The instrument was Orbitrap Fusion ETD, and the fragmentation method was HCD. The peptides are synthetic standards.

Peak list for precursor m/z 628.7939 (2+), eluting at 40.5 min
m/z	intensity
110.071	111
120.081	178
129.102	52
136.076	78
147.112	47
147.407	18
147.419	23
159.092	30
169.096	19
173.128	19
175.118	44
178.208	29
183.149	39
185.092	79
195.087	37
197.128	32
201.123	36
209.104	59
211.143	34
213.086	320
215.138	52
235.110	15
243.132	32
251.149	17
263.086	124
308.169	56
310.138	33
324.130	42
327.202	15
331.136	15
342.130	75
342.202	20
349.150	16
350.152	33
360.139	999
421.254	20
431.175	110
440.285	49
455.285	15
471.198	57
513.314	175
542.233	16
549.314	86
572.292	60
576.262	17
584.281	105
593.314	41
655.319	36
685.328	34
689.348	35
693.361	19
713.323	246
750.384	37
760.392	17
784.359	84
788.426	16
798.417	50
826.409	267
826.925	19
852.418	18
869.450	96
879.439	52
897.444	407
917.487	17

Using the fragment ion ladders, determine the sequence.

The neutral mass calculated from the precursor m/z 628.7939 and charge 2+ is 1255.573 Da.

y series, C-terminal residue first, counted from water plus a proton (19.018):
y2 263.086: +244.068 = a gap that may be D + E (this step gives no order)
y3 360.139: +97.053 = P
y4 431.175: +71.036 = A
From the final y ion to the full peptide (MH+): 825.41 = an unread stretch

Beginning at a proton (1.007), read the b ions from the N-terminus:
b2 209.104: +208.097 = a gap that may be A + H (this step gives no order)
b3 324.130: +115.026 = D
b4 471.198: +147.068 = F
b5 584.281: +113.083 = L/I
b6 713.323: +129.042 = E
b7 826.409: +113.086 = L/I
b8 897.444: +71.035 = A
Final b -> MH+ less water: 341.13 = an unread stretch

These singly charged ions give only part of the sequence: (208.097 Da)DFLELAP(244.068 Da). Leu and Ile weigh the same, so both are written L.

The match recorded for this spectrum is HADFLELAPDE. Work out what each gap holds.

208.097 = HA (calculated 208.096)
244.068 = DE (calculated 244.070)
The whole peptide comes to 1255.572 Da, against 1255.573 measured.

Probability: 99%
Ion assignments: 263.086 is y2 | 360.139 is y3 | 431.175 is y4 | 209.104 is b2 | 324.130 is b3 | 471.198 is b4 | 584.281 is b5 | 713.323 is b6 | 826.409 is b7 | 897.444 is b8 | 342.130 is y3-H2O | 879.439 is b8-H2O | 685.328 is a6 | 798.417 is a7 | 869.450 is a8 | 169.096 is int. AP | 185.092 is int. PD-CO | 213.086 is int. PD | 215.138 is int. LE-CO | 243.132 is int. LE | 110.071 is imm H | 120.081 is imm F